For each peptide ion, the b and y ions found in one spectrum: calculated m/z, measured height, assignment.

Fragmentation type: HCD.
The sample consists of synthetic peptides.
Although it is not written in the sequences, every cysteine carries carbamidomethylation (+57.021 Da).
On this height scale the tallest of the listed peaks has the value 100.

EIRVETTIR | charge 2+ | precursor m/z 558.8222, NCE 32
175.119 25 y1
243.134 1 b2
288.203 2 y2
389.251 2 y3
399.235 5 b3
415.224 1 b7^2+
437.759 4 y7^2+
490.298 12 y4
494.301 100 y8^2+
498.303 2 b4
619.341 13 y5
627.346 7 b5
718.409 15 y6
728.394 3 b6
829.441 11 b7
874.510 1 y7
942.525 9 b8

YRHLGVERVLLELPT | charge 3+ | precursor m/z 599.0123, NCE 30
120.066 1 y1
217.118 69 y2
314.172 1 b5^2+
320.172 2 b2
330.202 2 y3
363.706 1 b6^2+
457.231 1 b3
506.278 1 b8^2+
555.812 1 b9^2+
570.315 1 b4
612.354 3 b10^2+
613.361 1 y11^2+
627.336 1 b5
668.896 6 b11^2+
669.903 2 y12^2+
726.405 1 b6
733.417 100 b12^2+
789.959 69 b13^2+
855.447 1 b7

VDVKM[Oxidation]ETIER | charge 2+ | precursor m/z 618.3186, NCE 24
175.119 4 y1
215.103 2 b2
304.162 2 y2
314.171 3 b3
417.246 1 y3
442.266 3 b4
461.737 13 y7^2+
511.271 100 y8^2+
518.293 4 y4
568.784 9 y9^2+
589.301 2 b5
647.336 6 y5
718.344 2 b6
794.371 19 y6
922.466 7 y7
932.476 1 b8
1021.535 2 y8
1061.518 2 b9

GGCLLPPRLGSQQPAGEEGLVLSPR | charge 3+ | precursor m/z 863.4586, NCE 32
175.119 9 y1
272.172 6 y2
275.081 29 b3
359.204 5 y3
388.165 16 b4
501.249 8 b5
571.356 5 y5
612.833 4 y12^2+
731.385 7 b14^2+
741.462 9 y7
870.504 6 y8
924.457 8 b18^2+
996.037 5 y19^2+
999.547 6 y9
1044.563 100 y20^2+
1056.568 12 y10
1101.105 13 y21^2+
1224.658 16 y12
1364.710 6 b13

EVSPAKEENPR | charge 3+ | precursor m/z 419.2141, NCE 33
136.589 3 y2^2+
175.119 13 y1
229.118 4 b2
272.172 44 y2
386.215 21 y3
386.701 33 y6^2+
422.220 44 y7^2+
470.746 94 y8^2+
514.262 59 y9^2+
515.257 42 y4
644.300 100 y5
772.395 59 y6
843.432 56 y7
940.485 4 y8

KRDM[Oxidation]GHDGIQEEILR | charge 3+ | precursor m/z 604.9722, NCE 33
175.119 28 y1
285.203 1 b2
288.203 8 y2
371.177 9 b6^2+
394.219 2 y6^2+
400.230 6 b3
401.287 9 y3
428.690 13 b7^2+
457.201 20 b8^2+
513.743 7 b9^2+
530.330 11 y4
577.772 6 b10^2+
604.287 3 b5
605.315 100 y10^2+
642.294 2 b11^2+
659.372 24 y5
706.815 3 b12^2+
741.346 3 b6
763.357 1 b13^2+
787.431 31 y6
842.907 8 y14^2+
900.515 5 y7
913.394 1 b8
957.536 13 y8
1072.563 8 y9

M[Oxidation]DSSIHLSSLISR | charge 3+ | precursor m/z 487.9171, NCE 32
175.119 18 y1
188.121 1 y3^2+
244.663 1 y4^2+
262.151 18 y2
263.070 12 b2
344.142 8 b6^2+
350.102 2 b3
375.235 35 y3
388.237 1 y7^2+
400.684 2 b7^2+
437.134 1 b4
456.767 37 y8^2+
488.319 33 y4
513.309 6 y9^2+
550.218 5 b5
556.825 7 y10^2+
575.351 34 y5
600.341 23 y11^2+
657.854 19 y12^2+
662.383 100 y6
687.277 4 b6
775.467 46 y7
912.526 15 y8